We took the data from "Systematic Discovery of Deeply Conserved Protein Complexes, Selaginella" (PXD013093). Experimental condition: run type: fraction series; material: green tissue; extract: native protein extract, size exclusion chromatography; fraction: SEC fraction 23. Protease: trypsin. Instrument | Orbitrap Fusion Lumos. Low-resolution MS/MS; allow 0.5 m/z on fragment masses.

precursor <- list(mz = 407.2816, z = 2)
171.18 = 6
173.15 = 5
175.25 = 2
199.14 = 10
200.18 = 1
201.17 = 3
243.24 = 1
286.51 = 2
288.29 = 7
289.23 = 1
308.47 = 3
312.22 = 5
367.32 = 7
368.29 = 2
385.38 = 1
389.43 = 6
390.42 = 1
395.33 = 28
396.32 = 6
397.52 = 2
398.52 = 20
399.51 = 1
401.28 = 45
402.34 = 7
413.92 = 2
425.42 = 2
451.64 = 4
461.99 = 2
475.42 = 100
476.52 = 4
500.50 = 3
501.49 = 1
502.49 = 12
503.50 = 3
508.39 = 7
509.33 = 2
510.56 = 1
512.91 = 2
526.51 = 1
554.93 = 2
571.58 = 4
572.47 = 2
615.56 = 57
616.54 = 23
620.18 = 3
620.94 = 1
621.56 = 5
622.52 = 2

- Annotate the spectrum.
  y2 +LR 288.29, y3 +T 389.43, y4 +L 502.49, y5 +I 615.56, b2 +VV 199.14, b3 +I 312.22, b4 +L 425.42, b5-H2O 508.39, b6-H2O 621.56, a2 171.18, parent-H2O(2+) 398.52, y3 iso1 390.42, y4 iso1 503.50, b5-H2O iso1 509.33, y5 iso1 616.54, b6-H2O iso1 622.52

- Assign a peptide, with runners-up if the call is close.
  1. VVILTLR (confident)

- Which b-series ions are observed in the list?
  b2, b3 and b4.

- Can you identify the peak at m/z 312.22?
  m/z 312.22 corresponds to b3, i.e. the first 3 residues (VVI), charge 1+.

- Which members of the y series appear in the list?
  y2, y3, y4 and y5.